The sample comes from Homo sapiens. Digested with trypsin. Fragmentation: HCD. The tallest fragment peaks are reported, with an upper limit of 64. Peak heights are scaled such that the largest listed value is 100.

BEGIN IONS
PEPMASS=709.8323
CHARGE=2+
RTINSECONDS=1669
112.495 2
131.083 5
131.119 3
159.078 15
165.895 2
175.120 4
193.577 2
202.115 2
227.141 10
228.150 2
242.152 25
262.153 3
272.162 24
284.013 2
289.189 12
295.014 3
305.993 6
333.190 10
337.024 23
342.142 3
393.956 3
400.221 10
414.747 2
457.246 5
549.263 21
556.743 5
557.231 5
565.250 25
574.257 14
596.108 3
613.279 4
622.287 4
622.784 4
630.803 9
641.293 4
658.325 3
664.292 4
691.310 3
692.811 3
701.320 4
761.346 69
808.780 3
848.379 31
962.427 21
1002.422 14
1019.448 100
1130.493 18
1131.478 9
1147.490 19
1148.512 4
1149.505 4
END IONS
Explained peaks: a2 (131.083); b2 (159.078); y1 (175.120); internal LQ (242.152); y2 (262.153); b3 (272.162); y3 (333.190); b4 (400.221); b5 (457.246); y5 (549.263); y11-18^2+ (565.250); y11^2+ (574.257); y12-17^2+ (622.287); y12-17^2+ 13C (622.784); y12^2+ (630.803); b7-17 (641.293); b7 (658.325); y6 (664.292); prec-17^2+ (701.320); y7 (761.346); y8 (848.379); y9 (962.427); y10-17 (1002.422); y10 (1019.448); y11-17 (1130.493); y11 (1147.490)
Proposed peptide: SALQGNSPDSEASR
Est. probability: 99%
Mods: none
Chemical formula: C55H91N19O25
Theoretical neutral mass: 1417.6433 Da
Bond coverage: 11 of 13
From protein: Zinc finger and SCAN domain-containing protein 32 (ZSCAN32, Q9NX65)
Protein positions: 24-37
Organism: Homo sapiens
Stretches of unproven order: S1-A2, S10-E11